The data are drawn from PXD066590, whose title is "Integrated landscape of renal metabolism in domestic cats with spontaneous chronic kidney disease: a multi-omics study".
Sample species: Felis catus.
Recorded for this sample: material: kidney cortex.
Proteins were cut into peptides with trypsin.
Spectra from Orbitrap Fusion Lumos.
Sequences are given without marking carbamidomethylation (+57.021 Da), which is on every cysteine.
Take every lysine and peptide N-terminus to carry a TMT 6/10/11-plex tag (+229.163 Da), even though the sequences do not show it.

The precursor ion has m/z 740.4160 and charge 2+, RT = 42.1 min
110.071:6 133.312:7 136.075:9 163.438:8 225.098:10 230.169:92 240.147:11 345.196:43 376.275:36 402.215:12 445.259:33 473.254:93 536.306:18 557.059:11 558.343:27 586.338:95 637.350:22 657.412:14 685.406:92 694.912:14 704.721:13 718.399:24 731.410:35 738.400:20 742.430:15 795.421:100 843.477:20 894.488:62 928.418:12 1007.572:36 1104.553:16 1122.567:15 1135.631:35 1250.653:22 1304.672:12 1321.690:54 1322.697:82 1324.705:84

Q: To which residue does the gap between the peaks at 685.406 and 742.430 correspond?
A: Peak-to-peak difference 57.024; matches glycine (G), residue mass 57.021.

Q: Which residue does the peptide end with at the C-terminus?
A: Lysine, K.

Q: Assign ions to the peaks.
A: y1 at 376.275; y2 at 536.306; y3 at 637.350; y4 at 738.400; y5 at 795.421; y6 at 894.488; y7 at 1007.572; y9 at 1135.631; b1 at 345.196; b2 at 402.215; b3 at 473.254; b4 at 586.338; b5 at 685.406; b6 at 742.430; b7 at 843.477; b9 at 1104.553; a3 at 445.259; a4 at 558.343; a5 at 657.412; precursor-H2O 2+ at 731.410; tag ion at 230.169

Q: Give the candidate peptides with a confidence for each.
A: DGALVGTTCK (99%)

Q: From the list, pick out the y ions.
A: y1, y2, y3, y4, y5, y6, y7 and y9.

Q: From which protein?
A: Coronin (LOC101093982, A0ABI7WHQ9), residues 179 to 188.

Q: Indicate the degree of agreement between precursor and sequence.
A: Against the calculated m/z of 740.4157, the error is +0.4 ppm.

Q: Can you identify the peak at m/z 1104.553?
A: The signal at m/z 1104.553 corresponds to b9, namely the first 9 residues (DGALVGTTC), charge 1+.